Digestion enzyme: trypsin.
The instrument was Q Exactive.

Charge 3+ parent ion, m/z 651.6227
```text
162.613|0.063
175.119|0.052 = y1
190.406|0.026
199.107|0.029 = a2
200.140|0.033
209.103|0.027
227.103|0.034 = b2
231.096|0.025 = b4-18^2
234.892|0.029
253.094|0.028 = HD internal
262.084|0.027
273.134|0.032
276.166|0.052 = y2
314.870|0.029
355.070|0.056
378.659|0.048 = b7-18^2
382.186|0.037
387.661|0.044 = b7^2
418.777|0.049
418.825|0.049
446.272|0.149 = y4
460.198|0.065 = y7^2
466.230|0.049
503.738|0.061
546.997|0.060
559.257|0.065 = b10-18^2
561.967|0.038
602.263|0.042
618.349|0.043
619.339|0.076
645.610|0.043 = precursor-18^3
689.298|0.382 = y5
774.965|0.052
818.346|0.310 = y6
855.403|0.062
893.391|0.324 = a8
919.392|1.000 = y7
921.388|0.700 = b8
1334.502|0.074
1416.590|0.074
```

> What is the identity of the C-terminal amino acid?
R = arginine.

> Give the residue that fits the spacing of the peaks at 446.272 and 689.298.
Observed difference: 243.026. Matching residue: tyrosine (Y) with phosphorylation. Residue mass: 243.030.

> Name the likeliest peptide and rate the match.
1) PEHDHTGFLTEY[+79.9663]VATR: 0.99

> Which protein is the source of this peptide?
Mitogen-activated protein kinase (LOC113046952, A0A6P6JVH6, Carassius auratus), residues 207 to 222; it is shared, with other genes numbering 1.

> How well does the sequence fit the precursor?
Theoretical m/z = 651.6228, thus error = -0.1 ppm.

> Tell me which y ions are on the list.
y1, y2, y4, y5, y6 and y7.

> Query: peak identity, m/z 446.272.
m/z 446.272 = y4; the last 4 residues (VATR), charge 1+.